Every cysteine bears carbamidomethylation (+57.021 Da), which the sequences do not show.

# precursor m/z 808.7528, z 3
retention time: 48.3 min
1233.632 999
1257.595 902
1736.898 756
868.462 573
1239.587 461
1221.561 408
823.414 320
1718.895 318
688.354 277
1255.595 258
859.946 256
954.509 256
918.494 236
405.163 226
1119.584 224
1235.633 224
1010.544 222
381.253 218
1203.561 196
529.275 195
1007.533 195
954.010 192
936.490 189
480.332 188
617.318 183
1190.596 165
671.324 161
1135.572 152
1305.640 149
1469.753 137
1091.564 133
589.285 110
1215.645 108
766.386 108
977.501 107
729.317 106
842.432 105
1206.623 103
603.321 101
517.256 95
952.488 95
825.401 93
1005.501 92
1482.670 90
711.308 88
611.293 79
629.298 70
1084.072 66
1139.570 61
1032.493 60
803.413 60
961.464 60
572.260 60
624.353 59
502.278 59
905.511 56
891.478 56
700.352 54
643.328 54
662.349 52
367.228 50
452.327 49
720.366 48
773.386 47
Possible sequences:
1. WAM[+15.9949]LAVPGILVPEALGYGNWVK with an aluminium ion in place of three protons (+23.958 Da) (unlocalised), probability 85%
Protein match: Chlorophyll a-b binding protein 6, chloroplastic (LHCA1, Q01667); Taxon: Arabidopsis thaliana
Peak assignments: {"y5": 603.321, "y6": 766.386, "y7": 823.414, "y8": 936.490, "y9": 1007.533, "y11": 1257.595, "y11(2+)": 629.298, "y13": 1469.753, "y16": 1736.898, "y17(2+)": 918.494, "y18(2+)": 954.010, "y19(2+)": 1010.544, "y20(2+)": 1084.072, "y21(2+)": 1119.584, "b3": 405.163, "b5": 589.285, "b6": 688.354, "b8": 842.432, "y4-NH3": 529.275, "y10-NH3(2+)": 572.260, "y11-H2O": 1239.587, "y16-H2O": 1718.895, "y16-H2O(2+)": 859.946, "b6-CH4SO": 624.353, "int LAVP": 381.253, "y18(2+) iso1": 954.509}

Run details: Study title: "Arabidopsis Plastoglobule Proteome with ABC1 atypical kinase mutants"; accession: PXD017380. In terms of species, the sample is from Arabidopsis thaliana. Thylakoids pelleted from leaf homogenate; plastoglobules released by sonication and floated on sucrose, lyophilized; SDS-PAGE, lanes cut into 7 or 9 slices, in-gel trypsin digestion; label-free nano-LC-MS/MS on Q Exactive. Sample conditions: strain: Col-0; time: 2.5 weeks growth; medium: soil, 16 hour photoperiod. Peptides were generated by digestion with trypsin. Instrument of acquisition: Q Exactive.